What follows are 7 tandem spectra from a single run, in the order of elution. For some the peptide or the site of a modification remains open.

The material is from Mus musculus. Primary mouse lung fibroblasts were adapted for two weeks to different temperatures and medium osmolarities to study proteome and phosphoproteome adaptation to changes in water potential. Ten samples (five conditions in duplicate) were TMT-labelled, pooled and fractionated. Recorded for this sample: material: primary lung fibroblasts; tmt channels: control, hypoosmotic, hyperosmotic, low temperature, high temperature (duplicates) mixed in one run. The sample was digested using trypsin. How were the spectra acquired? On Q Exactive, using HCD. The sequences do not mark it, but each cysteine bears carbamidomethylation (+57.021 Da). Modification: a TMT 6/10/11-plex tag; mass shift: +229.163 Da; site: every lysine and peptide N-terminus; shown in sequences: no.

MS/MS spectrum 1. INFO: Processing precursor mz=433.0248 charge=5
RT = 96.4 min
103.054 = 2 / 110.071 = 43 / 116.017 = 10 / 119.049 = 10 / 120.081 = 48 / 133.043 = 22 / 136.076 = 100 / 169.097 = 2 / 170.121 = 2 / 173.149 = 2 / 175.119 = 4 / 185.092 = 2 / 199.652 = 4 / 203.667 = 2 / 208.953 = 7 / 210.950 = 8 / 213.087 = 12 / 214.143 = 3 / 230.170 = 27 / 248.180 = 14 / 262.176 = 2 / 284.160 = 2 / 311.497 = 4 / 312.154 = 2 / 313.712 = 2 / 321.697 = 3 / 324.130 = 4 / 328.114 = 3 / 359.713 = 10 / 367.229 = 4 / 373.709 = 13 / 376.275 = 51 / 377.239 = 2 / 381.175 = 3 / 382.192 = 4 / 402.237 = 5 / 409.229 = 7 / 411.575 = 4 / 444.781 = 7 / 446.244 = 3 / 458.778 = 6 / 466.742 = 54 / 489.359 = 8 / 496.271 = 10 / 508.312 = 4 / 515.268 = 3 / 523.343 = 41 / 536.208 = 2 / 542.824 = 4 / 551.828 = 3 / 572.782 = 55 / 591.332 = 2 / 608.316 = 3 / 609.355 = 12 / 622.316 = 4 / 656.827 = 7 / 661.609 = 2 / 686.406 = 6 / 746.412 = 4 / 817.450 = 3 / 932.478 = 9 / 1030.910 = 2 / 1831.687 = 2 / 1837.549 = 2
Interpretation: HELHADPDVCAYFK isolated at M+1
Assignment confidence: very high
Chemical formula: C92[13C]8H148N22[15N]2O27S | Source protein: Transmembrane protein 87B (Tmem87b, Q8BKU8) | Precursor neutral mass: 2160.088 Da (M+1 peak)
Interpreted peaks:
ion	m/z
y1	376.275
y2	523.343
y2^2	262.176
y3	686.406
b1	367.229
b2	496.271
b3	609.355
b4	746.412
b4^2	373.709
b5	817.450
b5^2	409.229
b6	932.478
b6^2	466.742
b6^3	311.497
b7^2	515.268
b8^2	572.782
b8^3	382.192
b9^2	622.316
int(DP-28)	185.092
int(DP)	213.087
int(PDV)	312.154
int(HAD)	324.130
int(DPD)	328.114
H immonium	110.071
F immonium	120.081
C(cam) immonium	133.043
Y immonium	136.076
whole tag	230.170

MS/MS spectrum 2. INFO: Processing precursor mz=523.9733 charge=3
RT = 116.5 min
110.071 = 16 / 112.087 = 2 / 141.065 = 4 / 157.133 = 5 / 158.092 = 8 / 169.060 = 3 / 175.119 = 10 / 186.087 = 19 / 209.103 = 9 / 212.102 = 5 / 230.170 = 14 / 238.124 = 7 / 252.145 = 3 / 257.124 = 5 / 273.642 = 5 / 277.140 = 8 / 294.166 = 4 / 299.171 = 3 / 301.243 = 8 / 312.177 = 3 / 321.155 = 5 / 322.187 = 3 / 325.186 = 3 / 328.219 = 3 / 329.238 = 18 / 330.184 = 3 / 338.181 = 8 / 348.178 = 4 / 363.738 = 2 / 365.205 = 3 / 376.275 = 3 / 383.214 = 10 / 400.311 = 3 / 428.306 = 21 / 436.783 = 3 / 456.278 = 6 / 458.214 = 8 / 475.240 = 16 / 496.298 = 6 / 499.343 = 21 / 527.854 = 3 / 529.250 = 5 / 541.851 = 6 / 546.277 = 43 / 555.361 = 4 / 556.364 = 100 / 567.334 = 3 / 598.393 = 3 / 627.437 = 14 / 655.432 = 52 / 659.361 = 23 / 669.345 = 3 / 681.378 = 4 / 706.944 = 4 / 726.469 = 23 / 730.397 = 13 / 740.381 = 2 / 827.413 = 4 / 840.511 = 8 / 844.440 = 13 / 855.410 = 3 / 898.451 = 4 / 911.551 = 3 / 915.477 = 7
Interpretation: VVAGVANALAHRY
Assignment confidence: very high
Chemical formula: C68[13C]4H117N20[15N]O18 | Source protein: Hemoglobin subunit beta (HBB, P02070) | Precursor neutral mass: 1568.898 Da
Interpreted peaks:
ion	m/z
y2	338.181
y3	475.240
y3^2	238.124
y4	546.277
y4^2	273.642
y5	659.361
y5^2	330.184
y6	730.397
y7	844.440
y8	915.477
b1	329.238
b2	428.306
b3	499.343
b4	556.364
b5	655.432
b6	726.469
b7	840.511
b8	911.551
y2-17	321.155
y3-17	458.214
y4-17	529.250
y7-17	827.413
y8-17	898.451
a1	301.243
a2	400.311
a5	627.437
int(AN-28)	158.092
int(AN)	186.087
int(AH)	209.103
int(ANA)	257.124
int(HR)	294.166
int(NAL)	299.171
int(LAH)	322.187
int(AHR)	365.205
H immonium	110.071
R-17 immonium	112.087
whole tag	230.170

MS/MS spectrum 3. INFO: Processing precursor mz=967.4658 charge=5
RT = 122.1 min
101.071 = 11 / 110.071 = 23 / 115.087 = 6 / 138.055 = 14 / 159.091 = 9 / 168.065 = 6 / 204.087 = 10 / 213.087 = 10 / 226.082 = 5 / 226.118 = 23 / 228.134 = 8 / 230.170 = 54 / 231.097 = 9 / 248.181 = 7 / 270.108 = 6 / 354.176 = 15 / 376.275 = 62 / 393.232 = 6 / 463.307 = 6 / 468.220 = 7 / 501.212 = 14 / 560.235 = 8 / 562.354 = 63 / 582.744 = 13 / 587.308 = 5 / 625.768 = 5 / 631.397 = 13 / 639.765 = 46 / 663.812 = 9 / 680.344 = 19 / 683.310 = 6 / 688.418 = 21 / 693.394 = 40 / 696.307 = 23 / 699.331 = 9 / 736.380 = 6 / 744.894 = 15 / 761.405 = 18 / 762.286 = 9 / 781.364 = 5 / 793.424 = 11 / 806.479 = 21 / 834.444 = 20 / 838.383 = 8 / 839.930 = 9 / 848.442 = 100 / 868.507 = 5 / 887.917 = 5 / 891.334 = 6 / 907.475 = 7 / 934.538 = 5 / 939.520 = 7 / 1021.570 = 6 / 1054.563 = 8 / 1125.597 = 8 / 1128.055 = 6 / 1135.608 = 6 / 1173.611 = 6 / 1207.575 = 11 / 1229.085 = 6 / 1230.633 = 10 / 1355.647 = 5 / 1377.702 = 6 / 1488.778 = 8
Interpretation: YGTELNQGDMKPPSYDSDEGNETEVQPQQNSQLMWK isolated at M+2
Assignment confidence: moderate
Runners-up: YGTELNQGDMKPPSYDSDEGN[+0.9840]ETEVQPQQNSQLMWK isolated at M+1, very low
Source protein: Striatin (Strn, O55106) | Precursor neutral mass: 4832.293 Da (M+2 peak)
Interpreted peaks under the best match:
ion	m/z
y1	376.275
y2	562.354
y3	693.394
y4	806.479
y5	934.538
y6	1021.570
y7	1135.608
y10	1488.778
y10^2	744.894
b1	393.232
b4	680.344
b5	793.424
b6	907.475
b9	1207.575
b11^2	848.442
b16^2	1128.055
b18^2	1229.085
y10-17^2	736.380
b11-17^2	839.930
int(TE-18)	213.087
int(QP)	226.118
int(LN)	228.134
int(TE)	231.097
int(QPQ)	354.176
int(PQQN)	468.220
int(PPSYD)	560.235
int(PQQNSQ)	683.310
Q immonium	101.071
W immonium	159.091
whole tag	230.170

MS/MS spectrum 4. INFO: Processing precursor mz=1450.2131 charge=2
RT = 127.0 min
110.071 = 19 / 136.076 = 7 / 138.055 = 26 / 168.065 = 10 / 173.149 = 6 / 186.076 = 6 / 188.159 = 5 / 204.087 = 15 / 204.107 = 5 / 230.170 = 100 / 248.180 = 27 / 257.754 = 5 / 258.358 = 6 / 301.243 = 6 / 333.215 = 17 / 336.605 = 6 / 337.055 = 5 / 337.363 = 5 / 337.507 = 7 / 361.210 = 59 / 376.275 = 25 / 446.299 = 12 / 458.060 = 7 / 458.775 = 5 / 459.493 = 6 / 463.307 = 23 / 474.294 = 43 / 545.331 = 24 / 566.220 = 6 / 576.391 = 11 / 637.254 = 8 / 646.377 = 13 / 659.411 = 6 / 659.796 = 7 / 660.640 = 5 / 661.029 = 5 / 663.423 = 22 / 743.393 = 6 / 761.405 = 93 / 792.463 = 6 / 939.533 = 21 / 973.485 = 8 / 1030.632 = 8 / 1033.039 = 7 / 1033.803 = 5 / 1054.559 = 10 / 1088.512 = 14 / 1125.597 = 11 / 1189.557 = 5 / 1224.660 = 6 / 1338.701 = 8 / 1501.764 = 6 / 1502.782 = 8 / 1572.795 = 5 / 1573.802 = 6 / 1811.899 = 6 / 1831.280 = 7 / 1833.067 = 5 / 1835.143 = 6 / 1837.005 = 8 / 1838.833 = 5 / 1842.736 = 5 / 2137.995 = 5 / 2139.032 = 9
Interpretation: MIATDPDDTHAYNVADFESLSK isolated at M+1
Assignment confidence: very high
Chemical formula: C121[13C]8H198N28[15N]2O43S | Source protein: Collagen alpha-1(XII) chain (Col12a1, Q60847) | Precursor neutral mass: 2898.412 Da (M+1 peak)
Interpreted peaks:
ion	m/z
y1	376.275
y2	463.307
y3	576.391
y4	663.423
y5	792.463
y6	939.533
y7	1054.559
y8	1125.597
y9	1224.660
y10	1338.701
y11	1501.764
y12	1572.795
b1	361.210
b2	474.294
b3	545.331
b4	646.377
b5	761.405
b7	973.485
b8	1088.512
b9	1189.557
b5-18	743.393
a1	333.215
a2	446.299
int(PDDTH)	566.220
int(PDDTHA)	637.254
H immonium	110.071
Y immonium	136.076
whole tag	230.170
y12 iso1	1573.802

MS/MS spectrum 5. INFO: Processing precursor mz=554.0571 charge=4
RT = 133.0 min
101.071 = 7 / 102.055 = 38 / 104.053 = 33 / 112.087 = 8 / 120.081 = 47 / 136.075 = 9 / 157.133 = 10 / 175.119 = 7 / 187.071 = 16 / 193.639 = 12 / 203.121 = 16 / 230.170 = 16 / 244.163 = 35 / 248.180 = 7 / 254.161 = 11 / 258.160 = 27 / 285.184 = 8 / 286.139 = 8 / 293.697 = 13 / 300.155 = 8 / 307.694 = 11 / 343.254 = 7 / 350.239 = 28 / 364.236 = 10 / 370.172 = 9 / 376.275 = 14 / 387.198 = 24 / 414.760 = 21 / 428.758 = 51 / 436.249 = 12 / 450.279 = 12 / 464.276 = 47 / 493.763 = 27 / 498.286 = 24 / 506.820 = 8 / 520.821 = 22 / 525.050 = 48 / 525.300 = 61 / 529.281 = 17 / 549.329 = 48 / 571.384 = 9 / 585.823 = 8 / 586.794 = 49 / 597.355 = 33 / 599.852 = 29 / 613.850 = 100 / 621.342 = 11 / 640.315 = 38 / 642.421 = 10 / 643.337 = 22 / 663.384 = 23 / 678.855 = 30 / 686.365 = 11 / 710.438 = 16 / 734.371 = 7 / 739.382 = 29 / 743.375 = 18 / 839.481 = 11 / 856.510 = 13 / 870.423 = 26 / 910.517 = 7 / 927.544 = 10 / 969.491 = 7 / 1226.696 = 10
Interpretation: REVLEALGEVMVNRPRD isolated at M+1
Assignment confidence: very high
Chemical formula: C91[13C]4H163N28[15N]O29S | Source protein: ATP-binding cassette sub-family F member 1 (Abcf1, Q6P542) | Precursor neutral mass: 2212.199 Da (M+1 peak)
Interpreted peaks:
ion	m/z
y3	387.198
y8^2	493.763
y10^2	586.794
y11^2	643.337
y12^2	678.855
y13^2	743.375
b1^2	193.639
b2^2	258.160
b3^2	307.694
b4^2	364.236
b5	856.510
b5^2	428.758
b6	927.544
b6^2	464.276
b7^2	520.821
b8^2	549.329
b9	1226.696
b9^2	613.850
b10^2	663.384
y3-17	370.172
y5-17	640.315
y6-17	739.382
y7-17	870.423
y8-17	969.491
y13-18^2	734.371
b2-17	498.286
b3-17	597.355
b4-17	710.438
b5-17	839.481
b6-17	910.517
int(GE)	187.071
int(RP)	254.161
int(GEV)	286.139
int(LGE)	300.155
E immonium	102.055
M immonium	104.053
R-17 immonium	112.087
whole tag	230.170

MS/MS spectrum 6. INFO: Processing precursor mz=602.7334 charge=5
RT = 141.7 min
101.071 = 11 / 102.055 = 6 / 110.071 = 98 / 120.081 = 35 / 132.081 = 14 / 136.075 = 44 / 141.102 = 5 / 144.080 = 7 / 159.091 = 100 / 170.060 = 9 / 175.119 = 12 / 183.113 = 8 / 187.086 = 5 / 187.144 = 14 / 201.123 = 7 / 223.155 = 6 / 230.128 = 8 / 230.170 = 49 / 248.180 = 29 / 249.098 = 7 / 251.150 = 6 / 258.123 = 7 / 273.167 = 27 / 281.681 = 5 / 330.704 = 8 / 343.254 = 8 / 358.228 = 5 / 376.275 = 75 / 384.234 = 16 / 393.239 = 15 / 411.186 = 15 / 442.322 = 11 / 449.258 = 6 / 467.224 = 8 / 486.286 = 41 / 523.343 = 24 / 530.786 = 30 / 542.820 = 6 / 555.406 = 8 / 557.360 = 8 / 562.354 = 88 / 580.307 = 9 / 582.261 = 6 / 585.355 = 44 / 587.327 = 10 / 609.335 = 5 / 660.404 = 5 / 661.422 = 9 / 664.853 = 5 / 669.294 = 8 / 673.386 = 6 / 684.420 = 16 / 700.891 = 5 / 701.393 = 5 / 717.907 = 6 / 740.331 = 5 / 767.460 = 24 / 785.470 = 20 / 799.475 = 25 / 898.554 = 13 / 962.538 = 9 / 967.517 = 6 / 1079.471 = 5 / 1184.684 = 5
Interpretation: AGQVVTIWASGAGATHSPPTDLVWK isolated at M+2
Assignment confidence: high
Chemical formula: C132[13C]8H217N33[15N]2O38 | Source protein: Prelamin-A/C (Lmna, P48678) | Precursor neutral mass: 3008.631 Da (M+2 peak)
Interpreted peaks:
ion	m/z
y1	376.275
y2	562.354
y2^2	281.681
y3	661.422
y8	1184.684
b2	358.228
b3	486.286
b4	585.355
b5	684.420
b6	785.470
b7	898.554
y2-17^2	273.167
b6-18	767.460
a4	557.360
int(VT-18)	183.113
int(VT)	201.123
int(WA-28)	230.128
int(WA)	258.123
int(PPTD)	411.186
Q immonium	101.071
H immonium	110.071
W immonium	159.091
whole tag	230.170

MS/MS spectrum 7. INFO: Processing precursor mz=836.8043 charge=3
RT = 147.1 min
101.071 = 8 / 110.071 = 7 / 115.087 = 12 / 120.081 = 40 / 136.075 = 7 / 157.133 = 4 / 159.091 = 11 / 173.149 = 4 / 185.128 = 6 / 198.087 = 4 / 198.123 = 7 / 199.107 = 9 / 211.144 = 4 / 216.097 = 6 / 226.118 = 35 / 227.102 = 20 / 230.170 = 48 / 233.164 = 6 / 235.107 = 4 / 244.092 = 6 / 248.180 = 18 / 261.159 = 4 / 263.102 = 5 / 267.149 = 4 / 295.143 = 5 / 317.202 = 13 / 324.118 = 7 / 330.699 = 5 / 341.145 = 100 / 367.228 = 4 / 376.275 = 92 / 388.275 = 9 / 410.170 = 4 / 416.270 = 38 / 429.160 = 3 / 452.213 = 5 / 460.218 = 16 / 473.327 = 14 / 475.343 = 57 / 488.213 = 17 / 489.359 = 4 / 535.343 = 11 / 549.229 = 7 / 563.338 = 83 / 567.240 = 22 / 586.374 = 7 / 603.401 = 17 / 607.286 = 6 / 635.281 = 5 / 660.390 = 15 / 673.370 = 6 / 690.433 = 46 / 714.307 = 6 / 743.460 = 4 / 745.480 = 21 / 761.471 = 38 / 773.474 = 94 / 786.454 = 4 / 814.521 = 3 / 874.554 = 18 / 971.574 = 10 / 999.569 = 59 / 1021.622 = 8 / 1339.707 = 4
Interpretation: SVFPLPEPQDFFLASQVK isolated at M+1
Assignment confidence: very high
Chemical formula: C114[13C]8H185N23[15N]2O31 | Source protein: Formin-1 (Fmn1, Q05860) | Precursor neutral mass: 2507.391 Da (M+1 peak)
Interpreted peaks:
ion	m/z
y1	376.275
y2	475.343
y3	603.401
y4	690.433
y5	761.471
y6	874.554
y7	1021.622
b1	317.202
b2	416.270
b3	563.338
b4	660.390
b5	773.474
b7	999.569
b10	1339.707
y3-17	586.374
y5-18	743.460
a2	388.275
a3	535.343
a5	745.480
a7	971.574
int(LA-28)	157.133
int(LA)	185.128
int(SQ-18)	198.087
int(PQ-28)	198.123
int(PE-28)	199.107
int(PL)	211.144
int(SQ)	216.097
int(PQ)	226.118
int(PE)	227.102
int(FL-28)	233.164
int(DF-28)	235.107
int(QD)	244.092
int(FL)	261.159
int(DF)	263.102
int(FF-28)	267.149
int(FF)	295.143
int(PQD)	341.145
int(DFF)	410.170
int(PEPQ)	452.213
int(PQDF)	488.213
int(PEPQD)	567.240
int(PQDFF)	635.281
int(PEPQDF)	714.307
Q immonium	101.071
F immonium	120.081
whole tag	230.170